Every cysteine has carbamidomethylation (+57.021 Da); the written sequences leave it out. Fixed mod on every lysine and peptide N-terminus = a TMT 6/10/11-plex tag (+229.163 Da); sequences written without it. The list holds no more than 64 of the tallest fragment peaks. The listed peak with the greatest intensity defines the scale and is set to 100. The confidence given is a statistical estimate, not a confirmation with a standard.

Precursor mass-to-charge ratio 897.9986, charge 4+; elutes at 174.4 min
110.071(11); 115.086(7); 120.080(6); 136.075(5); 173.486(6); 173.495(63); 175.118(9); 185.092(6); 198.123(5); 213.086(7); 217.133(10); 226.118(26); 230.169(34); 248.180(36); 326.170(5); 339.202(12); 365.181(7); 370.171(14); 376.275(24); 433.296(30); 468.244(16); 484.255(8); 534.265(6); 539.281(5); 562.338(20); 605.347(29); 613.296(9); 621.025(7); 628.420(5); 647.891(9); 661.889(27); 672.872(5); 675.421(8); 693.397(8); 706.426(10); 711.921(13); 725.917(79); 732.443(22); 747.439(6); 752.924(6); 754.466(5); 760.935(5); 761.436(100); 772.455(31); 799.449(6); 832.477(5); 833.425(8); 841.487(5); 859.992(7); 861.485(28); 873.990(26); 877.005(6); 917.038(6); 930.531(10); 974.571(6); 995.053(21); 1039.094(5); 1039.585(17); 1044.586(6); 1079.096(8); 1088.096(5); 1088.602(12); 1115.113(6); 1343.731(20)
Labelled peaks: [(185.092, "int PS"), (198.123, "int PQ-CO"), (226.118, "int PQ"), (230.169, "whole tag"), (339.202, "int PQL"), (370.171, "int PSAN"), (376.275, "y1"), (433.296, "y2"), (468.244, "int PQLE"), (562.338, "y3"), (605.347, "b11 2+"), (661.889, "b12 2+"), (675.421, "y4"), (725.917, "b13 2+"), (732.443, "y5"), (752.924, "b14-NH3 2+"), (761.436, "b14 2+"), (861.485, "y6"), (873.990, "b16 2+"), (930.531, "b17 2+"), (974.571, "y7"), (995.053, "b18 2+"), (1044.586, "b19 2+"), (1079.096, "b20-H2O 2+"), (1088.096, "b20 2+"), (1088.602, "y8"), (1115.113, "b21-NH3 2+"), (1343.731, "y11")]
Leading candidate: GGRPGLTIGGNIQAPQLEVSAPSANIEGLEGK
ID confidence: secure, 99%
Elemental formula: C150[13C]8H264N42[15N]2O50
Precursor error: -0.7 ppm
Matched intensity: 62%
Bonds covered: 18 of 31
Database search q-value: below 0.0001
Measured neutral mass: 3587.965 Da
Residues the ladder does not order: G1-N11, P15-Q16, P22-A24

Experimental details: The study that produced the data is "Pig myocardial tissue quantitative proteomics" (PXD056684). The sample is from Sus scrofa domesticus. Recorded for this sample: strain: Large White; material: myocardial tissue. Digestion protease: trypsin. Tandem mass spectra were obtained on Orbitrap Fusion by means of HCD fragmentation.